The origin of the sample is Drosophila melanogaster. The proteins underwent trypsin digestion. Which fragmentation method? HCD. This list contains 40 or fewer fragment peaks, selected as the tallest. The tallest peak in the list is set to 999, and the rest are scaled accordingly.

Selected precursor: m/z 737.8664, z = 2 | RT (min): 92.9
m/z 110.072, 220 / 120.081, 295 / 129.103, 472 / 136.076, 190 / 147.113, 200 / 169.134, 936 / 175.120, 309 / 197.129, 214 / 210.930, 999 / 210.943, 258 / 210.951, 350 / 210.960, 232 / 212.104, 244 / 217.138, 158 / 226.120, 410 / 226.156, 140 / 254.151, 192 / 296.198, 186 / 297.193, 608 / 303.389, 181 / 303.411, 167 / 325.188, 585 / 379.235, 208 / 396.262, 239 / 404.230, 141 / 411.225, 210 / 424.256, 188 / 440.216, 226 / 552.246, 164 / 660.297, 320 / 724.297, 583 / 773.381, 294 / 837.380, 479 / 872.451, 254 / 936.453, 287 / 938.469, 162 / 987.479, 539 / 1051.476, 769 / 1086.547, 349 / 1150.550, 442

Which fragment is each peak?
175.120 (y1), 226.120 (b3), 254.151 (int. GPV), 296.198 (int. PVV), 297.193 (a4), 325.188 (b4), 396.262 (a5), 411.225 (int. PVVD), 424.256 (b5), 552.246 (y4), 660.297 (y6-CH4SO), 724.297 (y6), 773.381 (y7-CH4SO), 837.380 (y7), 872.451 (y8-CH4SO), 936.453 (y8), 987.479 (y9-CH4SO), 1051.476 (y9), 1086.547 (y10-CH4SO), 1150.550 (y10)

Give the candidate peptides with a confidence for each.
1) AGPVVDVLGDEM[Oxidation]TR | confident, 99%